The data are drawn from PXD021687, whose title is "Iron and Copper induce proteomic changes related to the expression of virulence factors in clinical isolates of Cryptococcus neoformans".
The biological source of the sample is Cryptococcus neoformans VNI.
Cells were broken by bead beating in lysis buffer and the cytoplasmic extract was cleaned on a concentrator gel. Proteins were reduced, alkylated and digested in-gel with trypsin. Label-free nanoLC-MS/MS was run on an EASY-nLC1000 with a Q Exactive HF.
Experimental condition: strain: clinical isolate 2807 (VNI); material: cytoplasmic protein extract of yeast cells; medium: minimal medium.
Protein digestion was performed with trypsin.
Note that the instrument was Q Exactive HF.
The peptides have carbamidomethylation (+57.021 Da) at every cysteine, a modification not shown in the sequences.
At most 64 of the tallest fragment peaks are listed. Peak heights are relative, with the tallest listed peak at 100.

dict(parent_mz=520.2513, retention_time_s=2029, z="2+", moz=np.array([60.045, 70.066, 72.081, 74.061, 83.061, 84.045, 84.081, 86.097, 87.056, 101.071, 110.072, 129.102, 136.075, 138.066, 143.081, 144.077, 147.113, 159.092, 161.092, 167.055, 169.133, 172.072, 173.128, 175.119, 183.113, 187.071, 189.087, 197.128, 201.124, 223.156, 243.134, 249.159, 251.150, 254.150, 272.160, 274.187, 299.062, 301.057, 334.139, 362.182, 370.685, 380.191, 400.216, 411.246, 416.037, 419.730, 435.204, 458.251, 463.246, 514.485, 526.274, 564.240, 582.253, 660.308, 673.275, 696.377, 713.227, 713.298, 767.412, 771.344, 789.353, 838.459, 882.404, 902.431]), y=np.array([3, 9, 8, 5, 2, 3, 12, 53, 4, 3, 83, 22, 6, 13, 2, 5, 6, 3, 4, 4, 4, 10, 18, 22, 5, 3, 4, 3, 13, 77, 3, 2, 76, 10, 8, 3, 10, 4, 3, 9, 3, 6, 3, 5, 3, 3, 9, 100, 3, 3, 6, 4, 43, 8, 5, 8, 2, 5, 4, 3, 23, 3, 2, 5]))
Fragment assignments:
y1 +R 175.119
y3 +PW 458.251
y5 +SD 660.308
y6 +E 789.353
y7 +I 902.431
b2 +HI 251.150
b3 +E 380.191
b5 +SD 582.253
y6-H2O 771.344
b3-H2O 362.182
b5-H2O 564.240
a2 223.156
internal-IE 243.134
S immonium 60.045
P immonium 70.066
E-H2O immonium 84.045
L/I immonium 86.097
H immonium 110.072
W immonium 159.092
Matches: {"HIESDPWR": "near certain, 99%"}
Elemental formula: C46H66N14O14
Calculated monoisotopic mass: 1038.4883 Da
Explained intensity: 67%
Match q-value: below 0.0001
Species: Cryptococcus neoformans
Stretches of unproven order: S4-D5, P6-W7